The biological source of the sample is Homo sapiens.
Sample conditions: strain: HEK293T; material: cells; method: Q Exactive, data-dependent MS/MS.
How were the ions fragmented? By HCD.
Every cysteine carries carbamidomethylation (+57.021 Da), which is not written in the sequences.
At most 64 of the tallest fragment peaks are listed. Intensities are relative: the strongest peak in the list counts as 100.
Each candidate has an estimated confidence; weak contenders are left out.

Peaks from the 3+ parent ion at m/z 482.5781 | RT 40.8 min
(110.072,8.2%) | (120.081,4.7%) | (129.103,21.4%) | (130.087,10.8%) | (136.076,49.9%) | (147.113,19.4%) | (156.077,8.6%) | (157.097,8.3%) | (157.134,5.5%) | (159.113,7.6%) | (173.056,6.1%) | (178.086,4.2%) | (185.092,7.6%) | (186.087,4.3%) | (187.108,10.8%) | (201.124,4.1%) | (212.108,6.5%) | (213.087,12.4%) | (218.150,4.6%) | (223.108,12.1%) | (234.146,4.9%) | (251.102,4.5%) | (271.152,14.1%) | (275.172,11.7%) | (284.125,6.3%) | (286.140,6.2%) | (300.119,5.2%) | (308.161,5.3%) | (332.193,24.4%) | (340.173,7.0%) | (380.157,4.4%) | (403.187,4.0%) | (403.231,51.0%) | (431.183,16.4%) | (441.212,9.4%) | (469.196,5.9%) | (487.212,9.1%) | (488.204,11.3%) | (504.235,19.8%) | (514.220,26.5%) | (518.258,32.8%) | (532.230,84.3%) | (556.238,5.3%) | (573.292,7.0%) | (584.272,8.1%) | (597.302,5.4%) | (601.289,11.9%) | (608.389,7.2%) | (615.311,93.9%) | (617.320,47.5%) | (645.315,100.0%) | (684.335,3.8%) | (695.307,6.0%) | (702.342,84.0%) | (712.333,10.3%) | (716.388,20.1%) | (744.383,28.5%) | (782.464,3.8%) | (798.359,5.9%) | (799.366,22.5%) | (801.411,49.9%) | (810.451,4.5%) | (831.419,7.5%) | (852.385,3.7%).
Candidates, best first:
1) RNCTIVSPDAGGAK (confidence 99%)
Modifications: only the fixed ones
Calculated monoisotopic mass: 1444.7093 Da
Explained intensity: 76%
Species: Homo sapiens
Precursor neutral mass: 1444.712 Da
Order not fixed by the main ion series: R1-N2
Identified fragments:
y(1)-H2O	129.103
y(1)-NH3	130.087
y(1)	147.113
SP-CO internal	157.097
VS-CO internal	159.113
SP internal	185.092
AGG internal	186.087
VS internal	187.108
y(2)-NH3	201.124
PD internal	213.087
y(2)	218.150
b(2)	271.152
y(3)	275.172
PDA internal	284.125
SPD internal	300.119
y(7)++	308.161
y(4)	332.193
a(3)	403.187
y(5)	403.231
b(3)	431.183
a(4)	504.235
b(4)-H2O	514.220
y(6)	518.258
b(4)	532.230
y(7)-H2O	597.302
y(7)	615.311
a(5)	617.320
b(5)	645.315
y(8)-H2O	684.335
y(8)	702.342
a(6)	716.388
b(6)	744.383
y(9)	801.411
b(7)	831.419